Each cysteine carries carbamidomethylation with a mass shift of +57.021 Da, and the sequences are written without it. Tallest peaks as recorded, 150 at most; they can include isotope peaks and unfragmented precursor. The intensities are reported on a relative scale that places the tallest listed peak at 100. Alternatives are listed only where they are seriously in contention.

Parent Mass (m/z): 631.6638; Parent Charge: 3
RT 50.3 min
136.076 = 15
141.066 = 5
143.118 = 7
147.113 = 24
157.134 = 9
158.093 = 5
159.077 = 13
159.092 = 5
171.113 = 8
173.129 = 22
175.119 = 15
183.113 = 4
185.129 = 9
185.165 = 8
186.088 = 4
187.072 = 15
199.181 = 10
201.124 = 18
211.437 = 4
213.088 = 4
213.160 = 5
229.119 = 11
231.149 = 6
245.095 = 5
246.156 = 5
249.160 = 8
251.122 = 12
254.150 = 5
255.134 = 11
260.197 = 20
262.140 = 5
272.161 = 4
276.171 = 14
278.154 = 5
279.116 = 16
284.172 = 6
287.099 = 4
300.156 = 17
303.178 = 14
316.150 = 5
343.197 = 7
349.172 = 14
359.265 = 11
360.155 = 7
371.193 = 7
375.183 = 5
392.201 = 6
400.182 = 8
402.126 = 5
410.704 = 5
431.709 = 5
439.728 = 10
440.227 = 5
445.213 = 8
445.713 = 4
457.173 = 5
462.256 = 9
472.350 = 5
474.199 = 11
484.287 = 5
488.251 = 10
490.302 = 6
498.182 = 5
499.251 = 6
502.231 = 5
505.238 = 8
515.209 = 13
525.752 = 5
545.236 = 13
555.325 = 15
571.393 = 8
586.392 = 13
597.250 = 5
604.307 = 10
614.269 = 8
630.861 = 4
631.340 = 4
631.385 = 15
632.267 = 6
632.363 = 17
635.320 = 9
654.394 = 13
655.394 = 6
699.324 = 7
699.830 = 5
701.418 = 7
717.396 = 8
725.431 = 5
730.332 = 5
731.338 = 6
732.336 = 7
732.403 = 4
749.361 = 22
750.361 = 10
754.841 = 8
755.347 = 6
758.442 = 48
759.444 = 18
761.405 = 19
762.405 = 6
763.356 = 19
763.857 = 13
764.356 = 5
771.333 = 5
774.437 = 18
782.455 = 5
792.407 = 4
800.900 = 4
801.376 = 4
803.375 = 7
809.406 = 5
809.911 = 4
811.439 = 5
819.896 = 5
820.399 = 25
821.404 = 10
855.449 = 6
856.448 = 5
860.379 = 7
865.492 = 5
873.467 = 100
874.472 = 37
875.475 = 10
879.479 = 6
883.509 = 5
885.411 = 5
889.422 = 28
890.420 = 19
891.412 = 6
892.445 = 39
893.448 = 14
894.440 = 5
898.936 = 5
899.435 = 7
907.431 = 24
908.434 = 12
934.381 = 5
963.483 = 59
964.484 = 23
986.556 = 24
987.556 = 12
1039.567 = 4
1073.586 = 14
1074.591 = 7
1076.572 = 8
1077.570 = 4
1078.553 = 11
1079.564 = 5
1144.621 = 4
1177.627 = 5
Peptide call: KFPN[+0.9840]FNASLDGDNLVLK [98%]
Modified residues: deamidation on N4; Molecular formula: C86H133N21O27; Precursor error: +0.8 ppm; Share of listed intensity explained: 42%; Bonds covered: 14 of 16; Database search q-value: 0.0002; Observed mass: 1891.970 Da
Annotated peaks:
147.113,y1
260.197,y2
359.265,y3
472.350,y4
586.392,y5
701.418,y6
758.442,y7
873.467,y8
986.556,y9
1073.586,y10
1144.621,y11
809.406,y15++
276.171,b2
488.251,b4
635.320,b5
749.361,b6
375.183,b6++
820.399,b7
410.704,b7++
907.431,b8
800.900,y15-NH3++
732.336,b6-NH3
803.375,b7-NH3
889.422,b8-H2O
445.213,b8-H2O++
792.407,a7
254.150,int. ASL-H2O
272.161,int. ASL
287.099,int. GDN
316.150,int. SLD
360.155,int. FPN[+0.9840]
400.182,int. GDNL
402.126,int. DGDN
474.199,int. PN[+0.9840]FN
545.236,int. PN[+0.9840]FNA
632.267,int. PN[+0.9840]FNAS
445.713,b8-H2O++ isotope
750.361,b6 isotope
759.444,y7 isotope
809.911,y15++ isotope
821.404,b7 isotope
874.472,y8 isotope
875.475,y8 2nd isotope
890.420,b8-H2O isotope
908.434,b8 isotope
987.556,y9 isotope
1074.591,y10 isotope

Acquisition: The sample was taken from Cupriavidus necator H16. The study asks how the chemolithoautotroph Cupriavidus necator H16 allocates its proteome across growth conditions. Cells were grown in chemostats limited by fructose, formate, succinate or ammonium, with the dilution (growth) rate raised stepwise from 0.05 to 0.25 per hour. Steady-state proteomes were quantified label-free and used to constrain a resource balance analysis model. Recorded for this sample: strain: H16 (DSM 428); genome: GCA_000009285.2; material: whole cells; setting: chemostat steady state; medium: minimal medium, ammonium limitation (fructose carbon source); dilution rate: 0.25 per hour. Proteolytic enzyme: trypsin. The spectra come from Q Exactive HF, and fragmentation was by HCD.